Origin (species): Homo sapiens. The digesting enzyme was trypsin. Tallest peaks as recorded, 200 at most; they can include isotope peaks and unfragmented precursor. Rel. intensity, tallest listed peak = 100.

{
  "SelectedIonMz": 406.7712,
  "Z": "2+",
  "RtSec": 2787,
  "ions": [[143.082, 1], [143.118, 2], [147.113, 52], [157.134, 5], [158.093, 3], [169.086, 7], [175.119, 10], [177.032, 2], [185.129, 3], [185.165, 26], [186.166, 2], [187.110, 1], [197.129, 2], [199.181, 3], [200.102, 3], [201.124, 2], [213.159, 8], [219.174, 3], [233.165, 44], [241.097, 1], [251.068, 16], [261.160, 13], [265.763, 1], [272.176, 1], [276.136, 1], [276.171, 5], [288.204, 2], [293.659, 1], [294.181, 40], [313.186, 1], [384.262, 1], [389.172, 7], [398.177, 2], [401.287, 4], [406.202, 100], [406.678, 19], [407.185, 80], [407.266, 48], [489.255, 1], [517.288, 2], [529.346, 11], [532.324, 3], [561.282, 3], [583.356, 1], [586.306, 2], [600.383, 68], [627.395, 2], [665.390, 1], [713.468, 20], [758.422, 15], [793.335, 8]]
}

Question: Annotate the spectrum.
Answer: 175.119 is y1; 288.204 is y2; 401.287 is y3; 529.346 is y4; 600.383 is y5; 713.468 is y6; 213.159 is b2; 158.093 is y1-NH3; 384.262 is y3-NH3; 583.356 is y5-NH3; 185.165 is a2; 313.186 is internal LAQ; 186.166 is a2 isotope

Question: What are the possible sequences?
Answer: VLAQLLR, confident, 99%